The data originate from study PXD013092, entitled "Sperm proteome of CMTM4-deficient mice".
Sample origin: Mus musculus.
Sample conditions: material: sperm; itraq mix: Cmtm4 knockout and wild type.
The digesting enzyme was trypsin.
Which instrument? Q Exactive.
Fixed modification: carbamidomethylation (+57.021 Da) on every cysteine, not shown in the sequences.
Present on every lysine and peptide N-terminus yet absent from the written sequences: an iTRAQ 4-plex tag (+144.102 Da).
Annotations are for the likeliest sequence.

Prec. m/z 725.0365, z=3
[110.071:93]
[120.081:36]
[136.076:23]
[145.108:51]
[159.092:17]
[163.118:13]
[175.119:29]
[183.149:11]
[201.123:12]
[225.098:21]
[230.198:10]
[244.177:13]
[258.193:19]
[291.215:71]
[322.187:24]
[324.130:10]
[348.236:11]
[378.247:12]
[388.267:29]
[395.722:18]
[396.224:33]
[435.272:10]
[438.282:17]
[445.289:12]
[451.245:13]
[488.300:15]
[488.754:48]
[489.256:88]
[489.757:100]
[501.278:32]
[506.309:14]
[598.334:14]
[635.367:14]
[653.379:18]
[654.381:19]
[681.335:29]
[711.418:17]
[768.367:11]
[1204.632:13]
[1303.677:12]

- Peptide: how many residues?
  It has 16 residues.

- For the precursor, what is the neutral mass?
  2172.088 Da. Working: subtract the proton mass 1.00728 from the m/z, then multiply by 3.

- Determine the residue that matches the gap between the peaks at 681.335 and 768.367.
  The interval measures 87.032 and matches serine (S), residue mass 87.032.

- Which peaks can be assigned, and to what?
  291.22 = y1 +K, 451.25 = y2 +C, 681.34 = y4 +TE, 768.37 = y5 +S, 258.19 = b1 +L, 501.28 = b3 +EN, 598.33 = b4 +P, 711.42 = b5 +L, 230.20 = a1, 120.08 = Imm-F, 136.08 = Imm-Y, 145.11 = tag ion

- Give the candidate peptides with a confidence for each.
  LENPLPYSVTFSTECK
Est. probability: 90%
Could also be: nothing close

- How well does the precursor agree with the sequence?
  By calculation the m/z is 725.0412, which means an error of -6.4 ppm.

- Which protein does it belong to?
  Hydrocephalus-inducing protein (Hydin, Q80W93), residues 4887 to 4902.

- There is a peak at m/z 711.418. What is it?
  mz=711.418; ion=b5; description=the first 5 residues (LENPL), charge 1+

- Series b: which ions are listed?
  b1, b3, b4 and b5.